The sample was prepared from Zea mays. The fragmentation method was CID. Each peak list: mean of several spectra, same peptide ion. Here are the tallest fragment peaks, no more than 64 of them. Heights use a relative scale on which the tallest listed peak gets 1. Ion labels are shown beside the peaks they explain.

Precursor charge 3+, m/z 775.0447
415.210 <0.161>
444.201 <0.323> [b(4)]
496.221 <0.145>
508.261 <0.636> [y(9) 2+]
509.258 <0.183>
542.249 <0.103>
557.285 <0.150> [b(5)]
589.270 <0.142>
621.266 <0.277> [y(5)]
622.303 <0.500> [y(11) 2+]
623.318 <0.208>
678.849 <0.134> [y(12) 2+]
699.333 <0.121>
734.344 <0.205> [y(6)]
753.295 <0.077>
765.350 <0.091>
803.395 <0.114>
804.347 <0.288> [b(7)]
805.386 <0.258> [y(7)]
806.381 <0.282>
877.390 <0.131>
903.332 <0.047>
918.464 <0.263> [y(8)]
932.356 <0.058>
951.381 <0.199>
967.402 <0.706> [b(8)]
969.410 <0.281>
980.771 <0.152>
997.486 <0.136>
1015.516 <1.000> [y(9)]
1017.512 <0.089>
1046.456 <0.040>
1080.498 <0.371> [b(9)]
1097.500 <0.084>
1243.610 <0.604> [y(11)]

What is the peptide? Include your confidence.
{"TDNLLSC(+57.02)YIPMPLALSEEEK": "firm, 99%"}

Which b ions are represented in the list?
b4, b5, b7, b8 and b9.

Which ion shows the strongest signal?
At m/z 1015.516: y(9), corresponding to the last 9 residues (PLALSEEEK), charge 1+.